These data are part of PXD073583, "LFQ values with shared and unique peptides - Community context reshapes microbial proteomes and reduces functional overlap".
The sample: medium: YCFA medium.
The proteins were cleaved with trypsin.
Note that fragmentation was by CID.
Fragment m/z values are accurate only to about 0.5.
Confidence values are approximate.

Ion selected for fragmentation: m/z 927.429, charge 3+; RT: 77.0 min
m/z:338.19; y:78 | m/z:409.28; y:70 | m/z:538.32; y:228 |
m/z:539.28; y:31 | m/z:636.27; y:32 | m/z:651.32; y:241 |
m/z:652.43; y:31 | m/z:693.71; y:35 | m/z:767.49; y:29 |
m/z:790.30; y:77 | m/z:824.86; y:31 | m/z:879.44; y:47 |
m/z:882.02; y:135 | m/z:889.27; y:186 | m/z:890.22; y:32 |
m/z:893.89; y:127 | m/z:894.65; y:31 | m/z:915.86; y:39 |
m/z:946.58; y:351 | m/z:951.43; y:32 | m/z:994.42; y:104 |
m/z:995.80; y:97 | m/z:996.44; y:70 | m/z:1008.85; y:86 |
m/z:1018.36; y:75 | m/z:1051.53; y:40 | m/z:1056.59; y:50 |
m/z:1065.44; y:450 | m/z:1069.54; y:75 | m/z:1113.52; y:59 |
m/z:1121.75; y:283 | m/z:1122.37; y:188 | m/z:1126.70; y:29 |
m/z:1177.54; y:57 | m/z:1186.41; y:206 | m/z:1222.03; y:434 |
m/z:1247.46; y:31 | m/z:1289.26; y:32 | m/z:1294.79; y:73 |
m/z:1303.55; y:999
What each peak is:
| m/z | ion |
|---|---|
| 338.19 | y2 |
| 538.32 | y4 |
| 539.28 | y4 M+1 |
| 636.27 | y10++ |
| 651.32 | y5 |
| 652.43 | y5 M+1 |
| 693.71 | y11++ |
| 767.49 | y12++ |
| 790.30 | b7 |
| 824.86 | y13++ |
| 879.44 | y7 |
| 882.02 | y14++ |
| 889.27 | b8 |
| 890.22 | b8 M+1 |
| 893.89 | b15++ |
| 946.58 | y15++ |
| 951.43 | b16++ |
| 994.42 | y8 |
| 995.80 | y16++ |
| 1008.85 | b17++ |
| 1018.36 | b9 |
| 1056.59 | b18-H2O++ |
| 1065.44 | b18++ |
| 1069.54 | y17++ |
| 1121.75 | b19++ |
| 1186.41 | b20++ |
| 1222.03 | b21++ |
| 1247.46 | b11 |
| 1303.55 | b22++ |
Candidate: VVDLTDFVENDFDNYDDIIEAYR (secure, 99%)
Mods: none
Calculated mass: 2779.2501 Da
Matched intensity: 87%
Bonds covered: 16 of 22
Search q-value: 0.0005
Stretches of unproven order: V1-D6, N14-Y15